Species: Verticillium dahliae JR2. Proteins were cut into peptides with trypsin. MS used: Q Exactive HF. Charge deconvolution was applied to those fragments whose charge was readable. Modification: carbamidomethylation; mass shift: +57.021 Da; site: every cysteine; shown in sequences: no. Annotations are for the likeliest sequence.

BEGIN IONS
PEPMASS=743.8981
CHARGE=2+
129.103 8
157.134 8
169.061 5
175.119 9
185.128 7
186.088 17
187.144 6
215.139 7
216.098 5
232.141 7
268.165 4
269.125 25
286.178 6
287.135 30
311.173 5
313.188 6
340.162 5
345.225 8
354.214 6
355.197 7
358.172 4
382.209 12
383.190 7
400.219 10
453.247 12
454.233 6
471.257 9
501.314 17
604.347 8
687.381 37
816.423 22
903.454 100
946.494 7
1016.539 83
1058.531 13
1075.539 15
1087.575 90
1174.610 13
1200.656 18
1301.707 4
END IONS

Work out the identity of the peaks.
- 157.134: internal LA-CO
- 169.061: b2-NH3
- 175.119: y1
- 185.128: internal LA
- 186.088: b2
- 187.144: internal TL-CO
- 215.139: internal TL
- 216.098: internal NT
- 232.141: y2
- 268.165: internal TLA-H2O
- 269.125: b3-H2O
- 286.178: internal TLA
- 287.135: b3
- 345.225: y3
- 382.209: b4-H2O
- 383.190: b4-NH3
- 400.219: b4
- 453.247: b5-H2O
- 454.233: b5-NH3
- 471.257: b5
- 501.314: y5
- 687.381: y7
- 816.423: y8
- 903.454: y9
- 1016.539: y10
- 1087.575: y11
- 1200.656: y12
- 1301.707: y13

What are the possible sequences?
1. ANTLAISEGEGVLGR (almost certain)